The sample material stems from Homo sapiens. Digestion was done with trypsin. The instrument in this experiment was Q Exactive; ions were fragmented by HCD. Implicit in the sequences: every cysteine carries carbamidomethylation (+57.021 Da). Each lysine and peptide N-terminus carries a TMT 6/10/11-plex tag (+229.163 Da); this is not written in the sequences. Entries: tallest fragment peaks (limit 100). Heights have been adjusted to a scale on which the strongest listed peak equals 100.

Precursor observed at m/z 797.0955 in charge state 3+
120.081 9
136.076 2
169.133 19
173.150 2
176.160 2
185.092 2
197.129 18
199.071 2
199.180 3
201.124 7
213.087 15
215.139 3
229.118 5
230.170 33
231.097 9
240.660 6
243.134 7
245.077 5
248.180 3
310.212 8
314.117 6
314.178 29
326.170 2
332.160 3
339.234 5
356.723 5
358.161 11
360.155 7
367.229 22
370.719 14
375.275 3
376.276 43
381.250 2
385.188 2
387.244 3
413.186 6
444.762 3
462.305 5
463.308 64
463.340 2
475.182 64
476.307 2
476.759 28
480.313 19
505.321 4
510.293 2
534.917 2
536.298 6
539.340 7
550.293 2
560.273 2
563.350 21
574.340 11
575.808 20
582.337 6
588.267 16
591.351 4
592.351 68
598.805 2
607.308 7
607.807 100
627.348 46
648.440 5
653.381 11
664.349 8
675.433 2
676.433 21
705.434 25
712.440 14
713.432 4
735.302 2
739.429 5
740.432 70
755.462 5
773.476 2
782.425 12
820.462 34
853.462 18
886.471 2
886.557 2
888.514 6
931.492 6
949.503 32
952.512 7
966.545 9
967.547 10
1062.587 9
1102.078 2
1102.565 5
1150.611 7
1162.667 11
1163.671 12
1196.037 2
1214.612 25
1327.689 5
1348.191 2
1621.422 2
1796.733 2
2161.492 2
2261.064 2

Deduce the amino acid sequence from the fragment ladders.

Precursor (3+) at m/z 797.0955: neutral mass 2388.265 Da.

y series, read from the C-terminus, beginning at water plus a proton (19.018):
y1 376.276: +357.258 = K(+229.16)
y2 463.308: +87.032 = S
y3 592.351: +129.043 = E
y4 705.434: +113.083 = L/I
y5 820.462: +115.028 = D
y6 949.503: +129.041 = E
y7 1062.587: +113.084 = L/I
Step from the final y ion to the whole peptide (MH+): 1326.68 = unidentified residues

b ladder as read from the N-terminus, with a proton (1.007) as the base:
b1 367.229: +366.222 = H with the terminal +229.16
b2 480.313: +113.084 = L/I
b3 627.348: +147.035 = M(+15.99)
b4 740.432: +113.084 = L/I
b6 952.512: +212.080 = perhaps D + P (order unknown)
b8 1214.612: +262.100 = perhaps D + F, or M + M (order unknown)
b9 1327.689: +113.077 = L/I

Together the steps give HLM[Oxidation]L[gap 212.080][gap 262.100]LLEDLESK, with each open stretch written as its mass. Leu and Ile weigh the same, so both are written L.

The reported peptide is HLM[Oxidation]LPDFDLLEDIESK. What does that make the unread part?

The gap of 212.080 is PD, calculated 212.080.
The gap of 262.100 is FD, calculated 262.095.
Its calculated mass is 2388.265 Da, and the precursor gives 2388.265.

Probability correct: 99%
Peak identities: 376.276 (y1); 463.308 (y2); 592.351 (y3); 705.434 (y4); 820.462 (y5); 949.503 (y6); 1062.587 (y7); 367.229 (b1); 480.313 (b2); 240.660 (b2^2); 627.348 (b3); 314.178 (b3^2); 740.432 (b4); 370.719 (b4^2); 952.512 (b6); 476.759 (b6^2); 550.293 (b7^2); 1214.612 (b8); 607.807 (b8^2); 1327.689 (b9); 664.349 (b9^2); 574.340 (y3-18); 931.492 (y6-18); 462.305 (b2-18); 563.350 (b3-64); 676.433 (b4-64); 888.514 (b6-64); 1150.611 (b8-64); 598.805 (b8-18^2); 339.234 (a1); 712.440 (a4); 185.092 (int. PD-28); 201.124 (int. DL-28); 213.087 (int. PD); 215.139 (int. LE-28); 229.118 (int. DL); 243.134 (int. LE); 245.077 (int. ED); 326.170 (int. LPD); 358.161 (int. LED); 360.155 (int. PDF); 475.182 (int. PDFD); 588.267 (int. PDFDL); 120.081 (immonium F); 230.170 (intact tag)